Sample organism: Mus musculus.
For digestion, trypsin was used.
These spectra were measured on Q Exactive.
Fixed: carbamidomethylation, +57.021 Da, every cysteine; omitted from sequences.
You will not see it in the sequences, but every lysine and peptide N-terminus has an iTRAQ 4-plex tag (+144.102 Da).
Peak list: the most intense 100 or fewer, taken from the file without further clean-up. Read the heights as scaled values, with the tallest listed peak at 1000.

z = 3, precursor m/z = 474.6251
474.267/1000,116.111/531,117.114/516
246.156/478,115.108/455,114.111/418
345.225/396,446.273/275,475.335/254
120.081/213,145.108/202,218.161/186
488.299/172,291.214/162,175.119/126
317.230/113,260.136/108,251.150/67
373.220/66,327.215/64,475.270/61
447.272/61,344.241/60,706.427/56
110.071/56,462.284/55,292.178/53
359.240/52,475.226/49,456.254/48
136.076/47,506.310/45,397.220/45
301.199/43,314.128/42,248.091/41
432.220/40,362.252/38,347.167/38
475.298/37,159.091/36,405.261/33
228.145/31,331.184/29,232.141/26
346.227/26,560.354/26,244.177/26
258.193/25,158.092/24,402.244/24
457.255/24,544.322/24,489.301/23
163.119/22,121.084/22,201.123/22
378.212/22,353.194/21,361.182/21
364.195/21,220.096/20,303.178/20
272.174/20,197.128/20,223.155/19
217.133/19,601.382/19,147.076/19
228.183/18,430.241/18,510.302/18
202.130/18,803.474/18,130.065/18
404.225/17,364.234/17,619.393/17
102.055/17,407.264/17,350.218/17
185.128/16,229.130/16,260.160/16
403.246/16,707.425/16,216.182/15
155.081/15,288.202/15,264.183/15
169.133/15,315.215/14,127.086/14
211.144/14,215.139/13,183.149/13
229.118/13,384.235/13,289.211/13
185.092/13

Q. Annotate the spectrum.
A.
y1	291.21
y6	706.43
y7 2+	402.24
b1	258.19
b2	405.26
b3	506.31
b4	619.39
b6	803.47
y5-H2O 2+	301.20
b3-H2O	488.30
b4-H2O	601.38
imm F	120.08
intact tag	145.11
tag reporter	114.11
tag reporter	115.11
tag reporter	116.11
tag reporter	117.11
imm F iso1	121.08
b3-H2O iso1	489.30
y6 iso1	707.43

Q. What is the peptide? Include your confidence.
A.
1. IFTLPSVTAGK, 0.98

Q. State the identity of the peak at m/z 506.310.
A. At m/z 506.310: b3, corresponding to the first 3 residues (IFT), charge 1+.

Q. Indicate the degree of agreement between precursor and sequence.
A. The error is +0.1 ppm relative to the theoretical m/z of 474.6251.

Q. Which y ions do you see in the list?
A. y1, y6 and y7.